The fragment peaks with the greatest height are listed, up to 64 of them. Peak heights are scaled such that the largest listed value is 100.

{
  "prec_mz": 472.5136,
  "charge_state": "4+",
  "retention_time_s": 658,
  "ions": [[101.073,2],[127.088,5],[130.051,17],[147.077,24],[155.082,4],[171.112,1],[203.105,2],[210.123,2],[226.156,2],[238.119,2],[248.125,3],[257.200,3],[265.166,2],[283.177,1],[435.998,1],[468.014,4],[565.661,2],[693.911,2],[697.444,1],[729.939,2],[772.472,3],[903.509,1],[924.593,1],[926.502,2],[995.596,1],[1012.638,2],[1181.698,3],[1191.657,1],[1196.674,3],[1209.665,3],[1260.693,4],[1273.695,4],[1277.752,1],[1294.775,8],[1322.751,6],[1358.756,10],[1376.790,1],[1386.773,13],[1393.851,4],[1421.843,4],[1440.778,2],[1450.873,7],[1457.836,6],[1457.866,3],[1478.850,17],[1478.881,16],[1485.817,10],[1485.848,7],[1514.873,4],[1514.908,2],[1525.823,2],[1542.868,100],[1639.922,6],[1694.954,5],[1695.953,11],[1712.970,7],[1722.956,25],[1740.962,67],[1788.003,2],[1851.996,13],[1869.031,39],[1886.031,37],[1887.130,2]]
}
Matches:
- GPKPLFRRM[Oxidation]SSLVGPTQ: firm
Monoisotopic mass: 1886.0196 Da; Error: +3.0 ppm; Explained intensity: 55%; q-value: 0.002; Measured neutral mass: 1886.025 Da
Assigned peaks: {"a2": 127.088, "y1-NH3": 130.051, "y1": 147.077, "b2": 155.082, "int(PK)": 226.156, "y2": 248.125, "b3-H2O": 265.166, "b3": 283.177, "precursor-H2O^4": 468.014, "b11": 1273.695, "b12": 1386.773, "b13-CH4SO": 1421.843, "b13": 1485.848, "a14": 1514.873, "b14-NH3": 1525.823, "b14": 1542.868, "b15": 1639.922, "a16": 1712.970, "b16-H2O": 1722.956, "b16": 1740.962}

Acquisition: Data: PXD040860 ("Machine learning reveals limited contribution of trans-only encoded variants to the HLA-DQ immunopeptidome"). Sample source (organism): Homo sapiens. Sample details: run type: fraction series; strain: IHW09090; material: HLA-homozygous B lymphoblastoid cells; medium: RPMI with 15% fetal bovine serum and sodium pyruvate; extract: HLA-DQ-bound peptides (SPVL3 antibody affinity eluate); fraction: RP-HPLC fraction 21. The workflow contained no protease digestion step. Data acquired on TripleTOF 5600.